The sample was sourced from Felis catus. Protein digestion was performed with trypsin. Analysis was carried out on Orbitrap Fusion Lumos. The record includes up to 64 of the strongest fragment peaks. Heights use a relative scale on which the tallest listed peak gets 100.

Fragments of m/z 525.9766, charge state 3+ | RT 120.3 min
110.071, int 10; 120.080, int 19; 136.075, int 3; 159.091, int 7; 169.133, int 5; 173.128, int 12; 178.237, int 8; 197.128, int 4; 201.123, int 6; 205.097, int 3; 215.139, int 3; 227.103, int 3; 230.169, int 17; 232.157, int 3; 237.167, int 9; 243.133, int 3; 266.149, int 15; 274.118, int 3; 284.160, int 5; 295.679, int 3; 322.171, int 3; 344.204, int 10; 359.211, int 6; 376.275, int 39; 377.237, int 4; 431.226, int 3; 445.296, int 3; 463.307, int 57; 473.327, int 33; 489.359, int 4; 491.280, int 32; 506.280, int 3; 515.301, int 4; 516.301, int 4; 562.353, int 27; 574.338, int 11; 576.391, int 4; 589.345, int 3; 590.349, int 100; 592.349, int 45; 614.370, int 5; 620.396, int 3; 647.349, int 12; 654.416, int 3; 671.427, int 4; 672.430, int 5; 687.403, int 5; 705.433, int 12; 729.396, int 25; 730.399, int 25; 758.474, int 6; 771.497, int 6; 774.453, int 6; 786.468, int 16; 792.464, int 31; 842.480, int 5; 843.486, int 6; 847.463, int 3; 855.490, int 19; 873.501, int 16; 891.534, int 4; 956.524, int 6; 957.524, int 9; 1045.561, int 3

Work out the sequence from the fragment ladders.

The precursor has m/z 525.9766 and charge 3+, which gives a neutral mass of 1574.908 Da.

y-ion series, C-terminus onward, starting at 19.018 (water plus a proton):
y1 376.275: +357.257 = K(+229.16)
y2 473.327: +97.052 = P
y3 620.396: +147.069 = F
Gap from the last y ion to MH+: 955.52 = residues left unassigned

b series read N-terminus first; origin at a proton (1.007):
b1 359.211: +358.204 = E with the terminal +229.16
b? 515.301: +156.090 = a mass that would fit R, or G + V
b? 614.370: +99.069 = V
b? 729.396: +115.026 = D
b? 842.480: +113.084 = L/I
b? 956.524: +114.044 = N
End of the b ladder to MH+ - H2O: 601.38 = residues left unassigned

The steps fix [+229.1629]-E<gap 156.090>VDLNFPK[+229.1629], where a mass stands for residues that they leave open. L = Leu or Ile.

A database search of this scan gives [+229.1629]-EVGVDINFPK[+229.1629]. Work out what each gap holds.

156.090 = VG (calculated 156.090)
Its calculated mass is 1574.907 Da, and the precursor gives 1574.908.

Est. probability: 0.99
Fragment annotation:
376.275  y1
473.327  y2
237.167  y2²⁺
620.396  y3
359.211  b1
515.301  b3
614.370  b4
729.396  b5
842.480  b6
956.524  b7
120.080  Imm-F
230.169  tag ion
Another precursor seems to contribute: [+229.1629]-FNVPVSLESK[+229.1629] [z=3] - y2 463.307, b2 491.280, b3 590.349, y3 592.349, b4 687.403, y4 705.433, b5 786.468, y5 792.464, b6 873.501, y6 891.534